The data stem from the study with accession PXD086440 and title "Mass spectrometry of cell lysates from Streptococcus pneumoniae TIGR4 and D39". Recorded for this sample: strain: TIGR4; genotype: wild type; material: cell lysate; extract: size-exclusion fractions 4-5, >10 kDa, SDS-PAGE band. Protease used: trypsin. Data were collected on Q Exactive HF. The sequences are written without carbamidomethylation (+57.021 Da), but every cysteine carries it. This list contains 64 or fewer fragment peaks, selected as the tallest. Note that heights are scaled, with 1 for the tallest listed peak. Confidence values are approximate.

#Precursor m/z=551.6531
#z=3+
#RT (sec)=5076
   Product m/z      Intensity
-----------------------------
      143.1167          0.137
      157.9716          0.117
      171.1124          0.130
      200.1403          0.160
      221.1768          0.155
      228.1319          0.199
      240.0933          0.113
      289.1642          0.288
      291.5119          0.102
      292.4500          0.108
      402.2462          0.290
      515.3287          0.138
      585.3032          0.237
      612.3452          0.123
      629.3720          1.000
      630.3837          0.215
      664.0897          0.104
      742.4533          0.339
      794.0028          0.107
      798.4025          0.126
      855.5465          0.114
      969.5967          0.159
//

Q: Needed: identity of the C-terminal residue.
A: Arginine (R)

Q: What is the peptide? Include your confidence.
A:
1) VAAGSQAVNIINLLGGR - firm, 99%

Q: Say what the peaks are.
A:
143.1167	a2
171.1124	b2
200.1403	NI-CO internal
228.1319	NI internal
289.1642	y3
402.2462	y4
515.3287	y5
585.3032	b7
612.3452	y6-NH3
629.3720	y6
742.4533	y7
798.4025	b9
855.5465	y8
969.5967	y9

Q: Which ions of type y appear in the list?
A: y3, y4, y5, y6, y7, y8 and y9.

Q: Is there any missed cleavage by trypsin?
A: No missed sites.